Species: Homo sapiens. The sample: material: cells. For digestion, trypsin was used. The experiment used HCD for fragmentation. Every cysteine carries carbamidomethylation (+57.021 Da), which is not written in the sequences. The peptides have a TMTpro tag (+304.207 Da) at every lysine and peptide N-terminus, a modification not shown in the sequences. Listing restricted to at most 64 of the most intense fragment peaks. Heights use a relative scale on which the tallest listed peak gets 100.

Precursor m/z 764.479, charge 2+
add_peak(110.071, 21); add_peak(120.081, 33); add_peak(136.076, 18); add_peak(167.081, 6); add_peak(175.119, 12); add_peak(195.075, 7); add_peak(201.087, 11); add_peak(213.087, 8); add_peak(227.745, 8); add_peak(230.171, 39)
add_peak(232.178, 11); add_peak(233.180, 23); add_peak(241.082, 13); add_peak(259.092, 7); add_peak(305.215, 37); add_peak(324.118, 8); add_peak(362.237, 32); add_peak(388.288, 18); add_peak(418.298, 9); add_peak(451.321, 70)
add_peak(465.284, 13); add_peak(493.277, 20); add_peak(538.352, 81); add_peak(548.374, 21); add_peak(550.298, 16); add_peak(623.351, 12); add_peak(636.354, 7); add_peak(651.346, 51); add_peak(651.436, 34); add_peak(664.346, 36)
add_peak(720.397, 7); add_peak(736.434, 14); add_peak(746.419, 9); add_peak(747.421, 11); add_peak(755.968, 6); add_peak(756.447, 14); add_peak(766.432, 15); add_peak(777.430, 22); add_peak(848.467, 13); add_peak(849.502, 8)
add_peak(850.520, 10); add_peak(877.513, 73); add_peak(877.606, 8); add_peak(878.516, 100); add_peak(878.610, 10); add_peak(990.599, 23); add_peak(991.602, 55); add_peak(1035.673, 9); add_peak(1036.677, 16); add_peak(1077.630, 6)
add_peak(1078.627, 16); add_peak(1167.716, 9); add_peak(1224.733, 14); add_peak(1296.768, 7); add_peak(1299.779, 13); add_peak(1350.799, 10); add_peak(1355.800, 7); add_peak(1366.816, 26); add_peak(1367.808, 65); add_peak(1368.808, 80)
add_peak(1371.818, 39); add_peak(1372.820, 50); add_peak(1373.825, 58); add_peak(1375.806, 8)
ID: GMGTLLISK (favoured); or GMGTLLLSK (outside chance)
The I/L forms fit the peaks equally well.
Marked peaks, taking the likeliest candidate: 451.321 is y1 | 538.352 is y2 | 651.436 is y3 | 877.606 is y5 | 1035.673 is y7 | 362.237 is b1 | 493.277 is b2 | 550.298 is b3 | 651.346 is b4 | 877.513 is b6 | 990.599 is b7 | 1077.630 is b8 | 746.419 is b5-H2O | 465.284 is a2 | 623.351 is a4 | 755.968 is prec-NH3²⁺ | 305.215 is tag ion